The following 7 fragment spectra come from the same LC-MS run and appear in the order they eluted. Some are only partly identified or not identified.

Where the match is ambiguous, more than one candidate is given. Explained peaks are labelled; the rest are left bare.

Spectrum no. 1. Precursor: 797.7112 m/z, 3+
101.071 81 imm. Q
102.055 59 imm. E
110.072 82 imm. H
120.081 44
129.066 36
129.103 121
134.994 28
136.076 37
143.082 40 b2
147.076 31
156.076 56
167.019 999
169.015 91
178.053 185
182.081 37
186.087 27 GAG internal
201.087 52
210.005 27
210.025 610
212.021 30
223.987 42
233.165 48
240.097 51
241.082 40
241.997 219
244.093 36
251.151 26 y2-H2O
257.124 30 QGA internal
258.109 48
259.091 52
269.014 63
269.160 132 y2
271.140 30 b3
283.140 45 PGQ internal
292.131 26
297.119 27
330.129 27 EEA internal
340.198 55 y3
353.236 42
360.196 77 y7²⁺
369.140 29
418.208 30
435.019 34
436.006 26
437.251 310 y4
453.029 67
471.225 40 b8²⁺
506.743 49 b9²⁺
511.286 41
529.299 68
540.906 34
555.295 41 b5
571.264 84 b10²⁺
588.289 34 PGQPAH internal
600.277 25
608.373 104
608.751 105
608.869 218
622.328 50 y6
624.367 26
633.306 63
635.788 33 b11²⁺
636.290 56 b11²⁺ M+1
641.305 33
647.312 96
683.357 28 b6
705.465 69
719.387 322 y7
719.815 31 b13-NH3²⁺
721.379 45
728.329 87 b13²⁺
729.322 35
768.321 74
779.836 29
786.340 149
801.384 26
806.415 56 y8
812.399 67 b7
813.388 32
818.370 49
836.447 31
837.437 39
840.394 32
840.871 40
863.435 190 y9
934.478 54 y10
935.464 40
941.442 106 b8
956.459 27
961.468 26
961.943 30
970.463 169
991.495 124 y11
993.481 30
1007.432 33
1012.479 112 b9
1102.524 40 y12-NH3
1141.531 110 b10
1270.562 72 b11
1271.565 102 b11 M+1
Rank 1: AAQQRQEEAEEQGAGSPGQPAHL isolated at M+2, 0.99
Intensity explained: 36%; From protein: Pleckstrin homology domain-containing family F member 1 (PLEKHF1, Q96S99); Organism: Homo sapiens

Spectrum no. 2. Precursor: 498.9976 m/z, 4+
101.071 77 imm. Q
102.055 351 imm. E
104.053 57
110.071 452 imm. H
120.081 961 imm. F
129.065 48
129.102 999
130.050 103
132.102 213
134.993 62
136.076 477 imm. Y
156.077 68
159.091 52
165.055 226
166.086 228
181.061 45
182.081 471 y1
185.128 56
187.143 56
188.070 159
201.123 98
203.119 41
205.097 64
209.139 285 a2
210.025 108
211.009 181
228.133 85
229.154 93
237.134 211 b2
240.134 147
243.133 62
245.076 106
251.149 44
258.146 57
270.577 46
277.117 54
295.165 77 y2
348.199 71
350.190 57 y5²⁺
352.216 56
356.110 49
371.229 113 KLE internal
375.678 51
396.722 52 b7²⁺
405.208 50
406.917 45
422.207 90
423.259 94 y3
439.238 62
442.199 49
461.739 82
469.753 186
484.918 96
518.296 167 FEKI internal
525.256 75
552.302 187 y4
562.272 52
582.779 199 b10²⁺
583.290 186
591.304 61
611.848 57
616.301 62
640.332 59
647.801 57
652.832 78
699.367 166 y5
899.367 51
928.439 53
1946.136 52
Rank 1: HVGQKLEEQDEFEKIY isolated at M+1, 0.98
Intensity explained: 45%; From protein: Phosphatidylinositol-3-phosphatase SAC1 (SACM1L, Q9NTJ5); Organism: Homo sapiens

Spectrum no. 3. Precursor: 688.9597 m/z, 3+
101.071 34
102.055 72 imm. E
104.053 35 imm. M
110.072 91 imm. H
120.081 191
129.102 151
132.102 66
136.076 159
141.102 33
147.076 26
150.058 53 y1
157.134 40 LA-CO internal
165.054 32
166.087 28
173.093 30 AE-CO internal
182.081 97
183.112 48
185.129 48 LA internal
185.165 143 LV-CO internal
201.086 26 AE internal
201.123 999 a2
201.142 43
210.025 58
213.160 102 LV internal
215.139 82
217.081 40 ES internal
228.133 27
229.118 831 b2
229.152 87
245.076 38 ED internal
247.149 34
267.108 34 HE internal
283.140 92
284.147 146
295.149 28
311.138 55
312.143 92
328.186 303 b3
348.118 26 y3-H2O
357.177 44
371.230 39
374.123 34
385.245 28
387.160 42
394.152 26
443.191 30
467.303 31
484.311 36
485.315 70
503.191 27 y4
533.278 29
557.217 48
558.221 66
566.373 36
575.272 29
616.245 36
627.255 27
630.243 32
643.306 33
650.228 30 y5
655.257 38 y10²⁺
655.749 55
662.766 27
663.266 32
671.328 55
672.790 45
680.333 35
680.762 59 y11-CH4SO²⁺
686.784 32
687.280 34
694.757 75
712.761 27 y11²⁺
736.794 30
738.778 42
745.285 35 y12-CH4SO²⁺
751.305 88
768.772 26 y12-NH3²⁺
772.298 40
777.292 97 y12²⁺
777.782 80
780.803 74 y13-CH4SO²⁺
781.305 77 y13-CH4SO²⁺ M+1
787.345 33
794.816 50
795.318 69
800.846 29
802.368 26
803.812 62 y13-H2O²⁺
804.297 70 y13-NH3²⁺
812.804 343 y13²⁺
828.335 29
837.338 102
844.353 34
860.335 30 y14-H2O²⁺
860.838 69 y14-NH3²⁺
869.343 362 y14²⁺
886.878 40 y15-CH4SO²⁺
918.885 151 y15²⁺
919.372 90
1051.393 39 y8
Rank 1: DLVLAEDEEMNRM(ox)HESM, 0.65; DLVLAEDEEM(ox)NRMHESM, 0.30

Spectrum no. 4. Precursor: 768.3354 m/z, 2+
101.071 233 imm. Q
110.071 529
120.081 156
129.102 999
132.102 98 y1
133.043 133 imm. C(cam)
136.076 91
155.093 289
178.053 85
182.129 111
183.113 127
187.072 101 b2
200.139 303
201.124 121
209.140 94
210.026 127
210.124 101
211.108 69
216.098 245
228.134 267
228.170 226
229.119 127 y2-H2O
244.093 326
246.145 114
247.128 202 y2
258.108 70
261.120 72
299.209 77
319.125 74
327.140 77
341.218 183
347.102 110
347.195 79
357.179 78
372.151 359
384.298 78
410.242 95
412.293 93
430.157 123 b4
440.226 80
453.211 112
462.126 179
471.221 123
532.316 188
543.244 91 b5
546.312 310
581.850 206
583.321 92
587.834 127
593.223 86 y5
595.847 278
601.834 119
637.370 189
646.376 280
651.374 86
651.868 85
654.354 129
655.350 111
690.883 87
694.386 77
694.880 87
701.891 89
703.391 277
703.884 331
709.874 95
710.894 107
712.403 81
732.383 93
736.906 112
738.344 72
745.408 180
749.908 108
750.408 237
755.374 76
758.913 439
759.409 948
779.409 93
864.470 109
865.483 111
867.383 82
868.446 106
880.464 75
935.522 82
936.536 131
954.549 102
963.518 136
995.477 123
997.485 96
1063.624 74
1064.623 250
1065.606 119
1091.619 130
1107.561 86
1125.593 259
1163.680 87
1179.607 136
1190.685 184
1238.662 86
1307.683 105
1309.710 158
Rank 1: ADDQIAQSLC(cam)GEDL isolated at M+1, 0.70

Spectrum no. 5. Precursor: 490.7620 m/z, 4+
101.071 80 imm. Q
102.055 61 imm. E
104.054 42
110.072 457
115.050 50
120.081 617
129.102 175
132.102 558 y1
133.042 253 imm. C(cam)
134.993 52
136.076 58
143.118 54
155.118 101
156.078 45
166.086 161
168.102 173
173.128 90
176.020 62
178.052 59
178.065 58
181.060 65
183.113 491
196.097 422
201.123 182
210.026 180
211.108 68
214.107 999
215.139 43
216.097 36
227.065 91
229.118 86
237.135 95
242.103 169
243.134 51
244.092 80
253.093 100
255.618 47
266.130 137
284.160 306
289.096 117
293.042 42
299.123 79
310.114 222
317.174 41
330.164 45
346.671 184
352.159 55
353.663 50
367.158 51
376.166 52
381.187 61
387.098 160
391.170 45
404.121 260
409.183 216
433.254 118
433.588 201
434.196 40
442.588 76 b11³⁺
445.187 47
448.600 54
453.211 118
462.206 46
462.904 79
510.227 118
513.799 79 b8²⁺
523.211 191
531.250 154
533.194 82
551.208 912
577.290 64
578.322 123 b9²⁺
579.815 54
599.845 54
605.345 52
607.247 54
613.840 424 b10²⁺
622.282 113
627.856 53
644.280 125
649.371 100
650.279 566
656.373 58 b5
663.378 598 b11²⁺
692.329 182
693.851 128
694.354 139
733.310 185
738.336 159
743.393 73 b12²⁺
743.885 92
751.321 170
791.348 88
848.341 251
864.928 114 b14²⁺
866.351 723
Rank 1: REKIEKELEAVC(cam)QDVL isolated at M+1, 0.90
Intensity explained: 16%; From protein: 14-3-3 protein gamma (YWHAG, P61981); Organism: Homo sapiens

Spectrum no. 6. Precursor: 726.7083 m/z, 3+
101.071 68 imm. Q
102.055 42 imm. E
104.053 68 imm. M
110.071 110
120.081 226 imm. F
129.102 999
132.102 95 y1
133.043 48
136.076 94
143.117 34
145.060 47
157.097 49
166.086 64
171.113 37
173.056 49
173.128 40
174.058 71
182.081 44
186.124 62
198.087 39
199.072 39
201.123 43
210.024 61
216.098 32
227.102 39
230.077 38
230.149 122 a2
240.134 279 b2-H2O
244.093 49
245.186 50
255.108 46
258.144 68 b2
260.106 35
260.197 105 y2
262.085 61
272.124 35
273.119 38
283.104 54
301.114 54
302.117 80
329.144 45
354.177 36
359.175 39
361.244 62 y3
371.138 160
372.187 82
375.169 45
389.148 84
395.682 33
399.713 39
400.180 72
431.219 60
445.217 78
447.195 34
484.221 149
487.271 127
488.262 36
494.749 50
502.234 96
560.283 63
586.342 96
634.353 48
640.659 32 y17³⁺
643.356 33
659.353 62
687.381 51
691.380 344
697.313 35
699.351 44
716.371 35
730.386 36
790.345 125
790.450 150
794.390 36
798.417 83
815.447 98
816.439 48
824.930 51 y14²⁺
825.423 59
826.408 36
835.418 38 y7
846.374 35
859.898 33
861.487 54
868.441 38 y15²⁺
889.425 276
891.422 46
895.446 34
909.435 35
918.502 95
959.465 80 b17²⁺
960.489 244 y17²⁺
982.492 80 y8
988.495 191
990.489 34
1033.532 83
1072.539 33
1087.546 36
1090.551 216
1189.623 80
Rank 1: KEPSSPEAQKLFEDMVTKL isolated at M+1, 0.98
Intensity explained: 21%; From protein: F-box only protein 41 (FBXO41, Q8TF61); Organism: Homo sapiens

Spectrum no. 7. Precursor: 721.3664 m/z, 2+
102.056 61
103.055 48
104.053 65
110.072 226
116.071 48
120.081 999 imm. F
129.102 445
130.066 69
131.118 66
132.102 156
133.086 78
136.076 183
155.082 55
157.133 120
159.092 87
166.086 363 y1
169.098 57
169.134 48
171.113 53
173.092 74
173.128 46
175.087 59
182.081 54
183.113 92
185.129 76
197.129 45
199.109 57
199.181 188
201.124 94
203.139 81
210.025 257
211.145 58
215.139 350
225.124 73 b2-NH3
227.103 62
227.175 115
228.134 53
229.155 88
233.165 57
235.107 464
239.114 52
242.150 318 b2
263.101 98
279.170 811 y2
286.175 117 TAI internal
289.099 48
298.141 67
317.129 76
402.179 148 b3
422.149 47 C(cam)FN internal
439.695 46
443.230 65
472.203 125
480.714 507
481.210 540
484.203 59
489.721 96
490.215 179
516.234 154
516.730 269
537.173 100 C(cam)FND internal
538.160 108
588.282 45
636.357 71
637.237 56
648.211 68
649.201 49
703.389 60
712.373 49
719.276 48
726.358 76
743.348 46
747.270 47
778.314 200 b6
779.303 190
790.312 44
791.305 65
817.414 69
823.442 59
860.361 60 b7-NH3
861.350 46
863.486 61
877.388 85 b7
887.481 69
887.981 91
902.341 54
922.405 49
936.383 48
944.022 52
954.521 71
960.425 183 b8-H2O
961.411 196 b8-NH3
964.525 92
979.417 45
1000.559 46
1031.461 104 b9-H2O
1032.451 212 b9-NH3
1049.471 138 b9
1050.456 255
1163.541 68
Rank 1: IQC(cam)FNDVTAIIF isolated at M+1, 0.98
Intensity explained: 32%; From protein: Guanine nucleotide-binding protein G(s) subunit alpha isoforms short (GNAS, P63092); Organism: Homo sapiens

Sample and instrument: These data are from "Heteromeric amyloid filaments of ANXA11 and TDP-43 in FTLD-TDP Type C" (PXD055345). Derived from Homo sapiens. Sample conditions: material: prefrontal cortex, sarkosyl-insoluble filament extract; clinical group: FTLD-TDP type C; extract: sarkosyl-insoluble, chymotrypsin digest; fraction: 1. Enzyme: chymotrypsin. Instrument used: Q Exactive Plus. Fragmentation used: HCD.